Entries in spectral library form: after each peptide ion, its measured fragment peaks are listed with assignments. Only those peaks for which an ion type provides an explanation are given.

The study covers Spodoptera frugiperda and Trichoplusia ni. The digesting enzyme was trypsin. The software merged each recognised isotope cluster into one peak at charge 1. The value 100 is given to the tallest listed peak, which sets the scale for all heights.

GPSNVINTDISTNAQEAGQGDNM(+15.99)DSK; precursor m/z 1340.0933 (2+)
1668.675: 36.5 <y16>
1604.680: 35.7 <y16-CH4SO>
1366.554: 20.3 <y13>
1302.559: 19.1 <y13-CH4SO>
1167.457: 26.1 <y11>
1103.460: 23.7 <y11-CH4SO>
1038.415: 56.5 <y10>
974.415: 43.2 <y10-CH4SO>
967.378: 75.3 <y9>
903.380: 57.3 <y9-CH4SO>
898.428: 20.5 <b9>
881.402: 18.7 <b9-NH3>
782.296: 71.7 <y7>
766.377: 20.0 <b8-NH3>
718.300: 48.7 <y7-CH4SO>
610.249: 59.0 <y5>
568.309: 34.8 <b6>
551.284: 53.4 <b6-NH3>
546.252: 37.2 <y5-CH4SO>
540.315: 23.0 <a6>
496.207: 23.3 <y4>
455.225: 82.1 <b5>
438.199: 100.0 <b5-NH3>
437.215: 22.2 <b5-H2O>
427.231: 59.3 <a5>
398.204: 31.2 <internal-PSNV>
356.156: 41.4 <b4>
349.172: 19.8 <y3>
339.129: 27.4 <b4-NH3>
338.146: 22.6 <b4-H2O>
299.135: 31.1 <internal-PSN>
234.145: 46.7 <y2>
214.119: 18.4 <a3>
155.082: 22.0 <b2>
127.087: 26.3 <a2>
Probability: 99%

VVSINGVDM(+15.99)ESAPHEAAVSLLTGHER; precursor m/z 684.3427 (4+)
2001.964: 22.0 <y19-CH4SO>
1674.853: 13.4 <y16>
1516.790: 47.9 <y14>
1153.634: 12.1 <y11>
1082.599: 16.8 <y10>
1011.560: 14.9 <y9>
912.488: 39.8 <y8>
712.373: 32.5 <y6>
599.288: 47.1 <y5>
498.241: 27.1 <y4>
286.176: 20.8 <b3>
271.140: 14.5 <internal-NGV>
268.165: 32.5 <b3-H2O>
235.120: 15.9 <internal-PH>
215.138: 13.6 <internal-LT>
201.123: 37.8 <internal-SI>
199.144: 49.0 <b2>
183.113: 16.2 <internal-SI-H2O>
175.119: 38.0 <y1>
173.128: 92.2 <internal-SI-CO>
172.071: 23.2 <internal-NG>
171.149: 100.0 <a2>
110.071: 45.4 <imm(H)>
Probability: 99%

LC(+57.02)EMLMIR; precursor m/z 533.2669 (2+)
952.438: 52.9 <y7>
792.409: 100.0 <y6>
663.367: 51.1 <y5>
419.242: 21.8 <y3>
288.203: 14.5 <y2>
274.122: 22.3 <b2>
271.174: 15.4 <y2-NH3>
175.119: 74.7 <y1>
Probability: 99%

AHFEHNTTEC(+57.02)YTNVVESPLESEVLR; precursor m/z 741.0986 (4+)
1704.703: 33.8 <b14>
1605.638: 47.7 <b13>
1587.628: 26.7 <b13-H2O>
1491.592: 22.7 <b12>
1473.585: 64.3 <b12-H2O>
1257.669: 12.8 <y11>
1227.483: 60.2 <b10>
1199.490: 12.2 <a10>
1158.600: 53.6 <y10>
1140.589: 17.7 <y10-H2O>
1067.455: 19.8 <b9>
1029.560: 49.5 <y9>
942.527: 100.0 <y8>
845.477: 24.4 <y7>
732.391: 42.4 <y6>
695.780: 13.9 <b11 2+>
603.348: 32.5 <y5>
229.118: 11.7 <internal-VE>
213.160: 14.9 <internal-VL>
211.144: 11.3 <internal-PL>
209.104: 22.5 <b2>
185.165: 46.2 <internal-VL-CO>
183.149: 17.2 <internal-PL-CO>
175.119: 22.3 <y1>
136.076: 36.5 <imm(Y)>
120.081: 20.2 <imm(F)>
110.072: 13.4 <imm(H)>
Probability: 99%